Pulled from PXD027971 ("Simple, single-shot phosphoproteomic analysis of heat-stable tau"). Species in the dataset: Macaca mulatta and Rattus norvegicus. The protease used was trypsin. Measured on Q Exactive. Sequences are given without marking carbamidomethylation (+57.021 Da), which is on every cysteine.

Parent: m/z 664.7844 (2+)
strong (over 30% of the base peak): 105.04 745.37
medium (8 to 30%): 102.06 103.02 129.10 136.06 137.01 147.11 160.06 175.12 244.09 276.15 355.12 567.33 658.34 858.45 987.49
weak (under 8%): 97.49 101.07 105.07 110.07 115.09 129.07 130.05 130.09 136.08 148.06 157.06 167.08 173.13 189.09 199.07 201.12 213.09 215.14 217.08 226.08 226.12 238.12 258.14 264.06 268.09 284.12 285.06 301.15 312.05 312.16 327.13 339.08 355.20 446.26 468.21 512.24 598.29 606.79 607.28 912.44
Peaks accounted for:
* 147.11 = y1
* 276.15 = y2
* 446.26 = y4
* 658.34 = y6
* 745.37 = y7
* 858.45 = y8
* 987.49 = y9
* 129.10 = y1-H2O
* 130.09 = y1-NH3
* 258.14 = y2-H2O
* 157.06 = b2-H3PO4
* 244.09 = b3-H3PO4
* 284.12 = int(PDA)
* 512.24 = int(PDAVE)
* 102.06 = Imm-E
Top candidate: S[Phospho]SSELSPDAVEK - 45%; SS[Phospho]SELSPDAVEK - 40%; SSS[Phospho]ELSPDAVEK - 10%
The doubt is over which residue is modified.
Observed mass: 1327.554 Da